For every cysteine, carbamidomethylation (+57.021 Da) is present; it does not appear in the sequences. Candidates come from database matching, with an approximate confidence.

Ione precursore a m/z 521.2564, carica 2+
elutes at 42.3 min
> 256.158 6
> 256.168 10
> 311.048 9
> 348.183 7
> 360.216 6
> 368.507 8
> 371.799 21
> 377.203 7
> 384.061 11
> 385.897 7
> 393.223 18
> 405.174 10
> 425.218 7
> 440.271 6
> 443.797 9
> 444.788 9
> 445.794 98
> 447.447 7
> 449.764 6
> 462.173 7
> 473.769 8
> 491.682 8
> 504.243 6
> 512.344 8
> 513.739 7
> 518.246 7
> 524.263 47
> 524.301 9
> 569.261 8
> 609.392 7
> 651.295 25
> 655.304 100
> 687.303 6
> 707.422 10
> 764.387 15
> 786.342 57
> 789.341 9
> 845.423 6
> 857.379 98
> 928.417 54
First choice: LAAMMMFAR
Chance of being right: 0.99
PTMs: none
Calculated mass: 1040.4969 Da
Share of listed intensity explained: 50%
Backbone bonds with an ion: 6 of 8
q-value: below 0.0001
Protein: NADH-quinone oxidoreductase subunit N (nuoN, A0A0H3CAW8)
Species: Caulobacter vibrioides
Residues the ladder does not order: F7-R9
Annotated peaks:
> 256.158 6 "n/a"
> 256.168 10 "n/a"
> 311.048 9 "n/a"
> 348.183 7 "n/a"
> 360.216 6 "n/a"
> 368.507 8 "n/a"
> 371.799 21 "n/a"
> 377.203 7 "n/a"
> 384.061 11 "n/a"
> 385.897 7 "n/a"
> 393.223 18 "y3"
> 405.174 10 "n/a"
> 425.218 7 "n/a"
> 440.271 6 "n/a"
> 443.797 9 "n/a"
> 444.788 9 "n/a"
> 445.794 98 "n/a"
> 447.447 7 "n/a"
> 449.764 6 "n/a"
> 462.173 7 "n/a"
> 473.769 8 "n/a"
> 491.682 8 "n/a"
> 504.243 6 "n/a"
> 512.344 8 "n/a"
> 513.739 7 "n/a"
> 518.246 7 "b5"
> 524.263 47 "y4"
> 524.301 9 "n/a"
> 569.261 8 "n/a"
> 609.392 7 "n/a"
> 651.295 25 "n/a"
> 655.304 100 "y5"
> 687.303 6 "n/a"
> 707.422 10 "n/a"
> 764.387 15 "n/a"
> 786.342 57 "y6"
> 789.341 9 "n/a"
> 845.423 6 "n/a"
> 857.379 98 "y7"
> 928.417 54 "y8"

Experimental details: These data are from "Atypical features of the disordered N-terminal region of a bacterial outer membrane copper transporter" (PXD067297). Organism of origin: Caulobacter vibrioides NA1000. Sample conditions: strain: NA1000; medium: PYE. enzyme=trypsin. Spectra were acquired on timsTOF Pro.